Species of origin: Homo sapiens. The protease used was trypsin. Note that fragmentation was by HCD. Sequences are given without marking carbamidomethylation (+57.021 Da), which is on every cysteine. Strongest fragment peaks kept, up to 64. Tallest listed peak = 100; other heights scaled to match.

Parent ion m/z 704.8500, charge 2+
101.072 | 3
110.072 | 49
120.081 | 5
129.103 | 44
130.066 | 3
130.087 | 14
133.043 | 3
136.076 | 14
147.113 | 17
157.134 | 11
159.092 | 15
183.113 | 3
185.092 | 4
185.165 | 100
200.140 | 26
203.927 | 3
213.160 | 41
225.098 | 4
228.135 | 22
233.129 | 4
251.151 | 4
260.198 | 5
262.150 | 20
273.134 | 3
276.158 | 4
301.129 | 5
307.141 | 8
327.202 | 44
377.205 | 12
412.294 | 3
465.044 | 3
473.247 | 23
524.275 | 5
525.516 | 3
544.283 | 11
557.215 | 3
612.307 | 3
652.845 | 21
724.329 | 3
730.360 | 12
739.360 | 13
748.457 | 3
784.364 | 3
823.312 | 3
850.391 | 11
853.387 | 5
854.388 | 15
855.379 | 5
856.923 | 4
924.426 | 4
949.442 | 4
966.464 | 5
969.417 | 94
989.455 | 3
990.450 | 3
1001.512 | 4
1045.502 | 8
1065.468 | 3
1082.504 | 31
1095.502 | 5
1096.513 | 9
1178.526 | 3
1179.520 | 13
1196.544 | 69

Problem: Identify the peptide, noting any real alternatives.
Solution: VINLN[Deamidated]DNTFTEK
Certainty: high, 98%
Also possible: none in contention

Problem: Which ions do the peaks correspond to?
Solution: F immonium (120.081), y1-H2O+ (129.103), y1-NH3+ (130.087), y1+ (147.113), a2+ (185.165), int. IN-CO (200.140), b2+ (213.160), int. IN (228.135), y2+ (276.158), b3+ (327.202), y3+ (377.205), y4+ (524.275), y6+ (739.360), y7+ (854.388), y8+ (969.417), y9-NH3+ (1065.468), y9+ (1082.504), y10-H2O+ (1178.526), y10-NH3+ (1179.520), y10+ (1196.544)

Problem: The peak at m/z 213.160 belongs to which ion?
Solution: The m/z 213.160 peak is b2+, meaning the first 2 residues (VI), charge 1+.

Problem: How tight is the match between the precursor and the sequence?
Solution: Theory gives m/z 704.8514; the error is then -1.9 ppm.